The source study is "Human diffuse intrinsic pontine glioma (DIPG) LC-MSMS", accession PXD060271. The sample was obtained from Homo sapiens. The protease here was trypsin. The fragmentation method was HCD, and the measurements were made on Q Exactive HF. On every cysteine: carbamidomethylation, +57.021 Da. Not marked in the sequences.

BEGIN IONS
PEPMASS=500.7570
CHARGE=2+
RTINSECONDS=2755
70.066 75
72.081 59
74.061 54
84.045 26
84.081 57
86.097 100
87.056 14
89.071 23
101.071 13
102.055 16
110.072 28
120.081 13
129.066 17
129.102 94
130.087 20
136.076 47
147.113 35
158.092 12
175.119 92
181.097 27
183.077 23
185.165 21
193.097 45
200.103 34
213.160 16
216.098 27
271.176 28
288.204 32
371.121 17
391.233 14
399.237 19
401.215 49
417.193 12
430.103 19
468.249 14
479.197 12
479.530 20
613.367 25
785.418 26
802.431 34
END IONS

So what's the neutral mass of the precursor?
In daltons, 999.499, from (m/z − 1.00728) × 2.

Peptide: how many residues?
9 residues in total.

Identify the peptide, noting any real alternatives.
TNGDIVPER - 98%

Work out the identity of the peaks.
70.066: P immonium | 72.081: V immonium | 74.061: a1 | 84.045: E-H2O immonium | 86.097: L/I immonium | 87.056: N immonium | 102.055: E immonium | 158.092: y1-NH3 | 175.119: y1 | 185.165: internal IV-CO | 213.160: internal IV | 216.098: b2 | 371.121: b4-NH3 | 401.215: y3 | 613.367: y5 | 785.418: y7